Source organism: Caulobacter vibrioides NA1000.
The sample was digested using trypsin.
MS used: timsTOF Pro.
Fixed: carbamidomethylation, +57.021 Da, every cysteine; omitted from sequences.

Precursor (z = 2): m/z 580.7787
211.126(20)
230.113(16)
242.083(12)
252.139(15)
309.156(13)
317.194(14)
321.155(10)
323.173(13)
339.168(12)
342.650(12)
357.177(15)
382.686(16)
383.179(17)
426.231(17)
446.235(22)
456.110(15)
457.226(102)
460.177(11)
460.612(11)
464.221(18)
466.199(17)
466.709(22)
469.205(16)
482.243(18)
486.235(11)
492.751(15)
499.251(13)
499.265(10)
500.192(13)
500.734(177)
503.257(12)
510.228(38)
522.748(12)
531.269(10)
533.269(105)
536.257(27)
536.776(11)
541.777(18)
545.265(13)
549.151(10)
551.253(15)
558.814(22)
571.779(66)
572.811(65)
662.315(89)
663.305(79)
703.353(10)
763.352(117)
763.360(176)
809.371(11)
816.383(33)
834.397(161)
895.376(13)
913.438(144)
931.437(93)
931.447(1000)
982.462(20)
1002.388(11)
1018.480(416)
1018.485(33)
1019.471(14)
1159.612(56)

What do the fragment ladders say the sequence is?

For the precursor at m/z 580.7787 in charge state 2+, the neutral mass is 1159.543 Da.

y ladder, starting at 19.018 for water plus a proton, read from the C-terminus:
y 317.194: +298.176 = a stretch of undetermined residues
y 446.235: +129.041 = E
y 533.269: +87.034 = S
y 662.315: +129.046 = E
y 763.360: +101.045 = T
y 834.397: +71.037 = A
y 931.447: +97.050 = P
y 1018.480: +87.033 = S
Spacing between the final y ion and MH+: 142.07 = possibly A + A

b series, read from the N-terminus, starting from a proton (1.007):
b 230.113: +229.106 = maybe Q + T; order not shown
b 499.251: +269.138 = a stretch of undetermined residues

The steps fix [142.07]SPATESE[298.176], where a mass stands for residues that they leave open.

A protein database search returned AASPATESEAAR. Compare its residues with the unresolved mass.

142.07 Da is AA, whose residues add up to 142.074.
298.176 Da is AAR, whose residues add up to 298.175.
Total: 1159.547 Da calculated, 1159.543 Da from the precursor.

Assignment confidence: 99%
Annotated peaks:
b3: 230.113
b4-H2O: 309.156
y3: 317.194
internal SPAT: 357.177
y4: 446.235
y9-H2O++: 457.226
b6: 499.251
y10-H2O++: 500.734
y5: 533.269
y11-H2O++: 536.257
y11++: 545.265
precursor-H2O++: 571.779
y6: 662.315
y7: 763.360
y8-H2O: 816.383
y8: 834.397
y9-H2O: 913.438
y9: 931.447
y10: 1018.480